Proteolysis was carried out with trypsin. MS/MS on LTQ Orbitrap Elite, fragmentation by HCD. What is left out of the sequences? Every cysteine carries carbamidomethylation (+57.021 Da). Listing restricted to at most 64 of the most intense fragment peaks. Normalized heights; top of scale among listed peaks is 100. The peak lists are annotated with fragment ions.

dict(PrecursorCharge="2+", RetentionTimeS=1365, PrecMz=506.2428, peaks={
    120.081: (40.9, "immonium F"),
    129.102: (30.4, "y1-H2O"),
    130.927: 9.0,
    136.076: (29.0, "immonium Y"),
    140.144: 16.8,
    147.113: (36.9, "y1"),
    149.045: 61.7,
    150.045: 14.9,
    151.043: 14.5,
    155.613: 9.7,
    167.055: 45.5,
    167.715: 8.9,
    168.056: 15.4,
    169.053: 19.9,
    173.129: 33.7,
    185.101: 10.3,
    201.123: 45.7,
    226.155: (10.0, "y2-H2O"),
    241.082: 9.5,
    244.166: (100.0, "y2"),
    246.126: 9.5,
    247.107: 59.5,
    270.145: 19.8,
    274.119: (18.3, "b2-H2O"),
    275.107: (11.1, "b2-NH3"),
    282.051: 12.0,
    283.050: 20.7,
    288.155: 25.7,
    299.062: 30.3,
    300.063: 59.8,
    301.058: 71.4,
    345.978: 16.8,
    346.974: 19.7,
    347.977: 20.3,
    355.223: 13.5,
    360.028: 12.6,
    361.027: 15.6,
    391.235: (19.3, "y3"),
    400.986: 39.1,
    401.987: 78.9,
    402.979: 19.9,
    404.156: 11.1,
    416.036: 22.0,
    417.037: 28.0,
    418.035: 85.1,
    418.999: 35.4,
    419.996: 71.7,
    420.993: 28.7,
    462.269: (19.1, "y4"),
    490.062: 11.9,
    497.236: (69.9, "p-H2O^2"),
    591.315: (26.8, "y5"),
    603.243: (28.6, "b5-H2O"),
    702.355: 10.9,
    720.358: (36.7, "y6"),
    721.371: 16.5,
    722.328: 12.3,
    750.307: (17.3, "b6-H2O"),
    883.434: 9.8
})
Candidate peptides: {"QYEEAFPK": "secure"}
Calculated mass: 1010.4709 Da | Precursor mass error: +0.1 ppm | Backbone bonds with an ion: 6 of 7 | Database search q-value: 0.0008 | Order not shown by the fragments: Q1-Y2